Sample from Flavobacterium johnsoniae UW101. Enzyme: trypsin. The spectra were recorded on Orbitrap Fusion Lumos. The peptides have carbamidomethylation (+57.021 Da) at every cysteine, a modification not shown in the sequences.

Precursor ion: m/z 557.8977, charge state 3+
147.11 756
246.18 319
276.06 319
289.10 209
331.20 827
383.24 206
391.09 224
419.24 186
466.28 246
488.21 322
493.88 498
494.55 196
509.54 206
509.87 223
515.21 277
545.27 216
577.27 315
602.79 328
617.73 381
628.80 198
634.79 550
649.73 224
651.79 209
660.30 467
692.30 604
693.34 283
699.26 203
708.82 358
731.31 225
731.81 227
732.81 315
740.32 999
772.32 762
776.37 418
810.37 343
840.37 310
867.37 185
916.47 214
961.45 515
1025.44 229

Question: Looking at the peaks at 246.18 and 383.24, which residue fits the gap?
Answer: The difference is 137.06, which corresponds to histidine (H), residue mass 137.06.

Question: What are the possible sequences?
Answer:
1. GACDDKGQM(ox)YM(ox)HVK | near certain

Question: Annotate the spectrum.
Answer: y1 147.11; y2 246.18; b3 289.10; y3 383.24; internal-CDD 391.09; y4-64 466.28; y12^3 515.21; y9-64^2 545.27; y9^2 577.27; y10-64^2 602.79; y10^2 634.79; y11-64^2 660.30; y11^2 692.30; y5 693.34; y12-64^2 740.32; y12^2 772.32; y6-64 776.37; y6 840.37; y8-64 961.45; y8 1025.44